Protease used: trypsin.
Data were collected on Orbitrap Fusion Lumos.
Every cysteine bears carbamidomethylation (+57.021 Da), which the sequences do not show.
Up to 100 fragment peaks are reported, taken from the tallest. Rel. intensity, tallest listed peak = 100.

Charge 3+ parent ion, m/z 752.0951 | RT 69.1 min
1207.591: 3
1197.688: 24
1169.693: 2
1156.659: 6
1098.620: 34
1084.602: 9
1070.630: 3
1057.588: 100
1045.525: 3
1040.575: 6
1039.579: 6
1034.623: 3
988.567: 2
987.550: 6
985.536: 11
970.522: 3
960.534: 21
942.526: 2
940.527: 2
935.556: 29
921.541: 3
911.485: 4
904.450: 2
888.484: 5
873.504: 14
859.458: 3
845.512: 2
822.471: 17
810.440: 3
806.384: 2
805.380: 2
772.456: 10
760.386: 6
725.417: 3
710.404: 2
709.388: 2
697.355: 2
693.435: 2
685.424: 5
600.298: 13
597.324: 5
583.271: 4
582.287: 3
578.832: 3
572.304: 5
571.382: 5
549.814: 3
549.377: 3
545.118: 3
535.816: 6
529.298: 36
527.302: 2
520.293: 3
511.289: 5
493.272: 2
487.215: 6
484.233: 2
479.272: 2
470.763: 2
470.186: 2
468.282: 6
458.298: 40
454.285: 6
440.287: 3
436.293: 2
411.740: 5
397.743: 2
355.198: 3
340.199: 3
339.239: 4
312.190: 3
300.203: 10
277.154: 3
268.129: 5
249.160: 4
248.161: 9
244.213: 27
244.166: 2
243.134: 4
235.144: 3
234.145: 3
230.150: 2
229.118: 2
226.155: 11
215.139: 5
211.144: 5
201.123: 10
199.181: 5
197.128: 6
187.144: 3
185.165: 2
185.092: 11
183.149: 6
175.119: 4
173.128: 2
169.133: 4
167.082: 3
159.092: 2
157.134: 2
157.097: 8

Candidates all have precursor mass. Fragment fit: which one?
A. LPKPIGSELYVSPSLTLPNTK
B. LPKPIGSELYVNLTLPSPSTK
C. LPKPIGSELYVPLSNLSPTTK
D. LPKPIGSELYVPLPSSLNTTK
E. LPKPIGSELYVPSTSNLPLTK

E. Tally of matched b and y ions: 18 for A, 18 for B, 18 for C, 18 for D and 23 for E.

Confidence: firm, 99%
Fragment annotation:
1057.588	y10
458.298	y4
529.298	y10 2+
1098.620	b10
935.556	b9
1197.688	b11
960.534	y9
822.471	b8
873.504	y8
600.298	int. PSTSNL
226.155	int. PK
185.092	int. PS
772.456	y7
248.161	y2
157.097	int. PS-CO
468.282	b9 2+
1040.575	y10-H2O isotope
183.149	a2
1039.579	y10-H2O
487.215	int. PSTSN
1156.659	y11
197.128	int. VP
411.740	b8 2+
685.424	y6
571.382	y5
211.144	b2
597.324	int. PIGSEL
215.139	int. LT
169.133	int. VP-CO
339.239	b3
243.134	int. EL
249.160	int. LY-CO
549.377	b5
520.293	y10-H2O 2+
167.082	int. PS-H2O
578.832	y11 2+
440.287	y4-H2O
1070.630	a10
187.144	int. LT-CO
277.154	int. LY
549.814	b10 2+
312.190	int. PLT
355.198	int. PIGS
1169.693	a11
436.293	b4
942.526	y9-H2O
230.150	y2-H2O
693.435	b7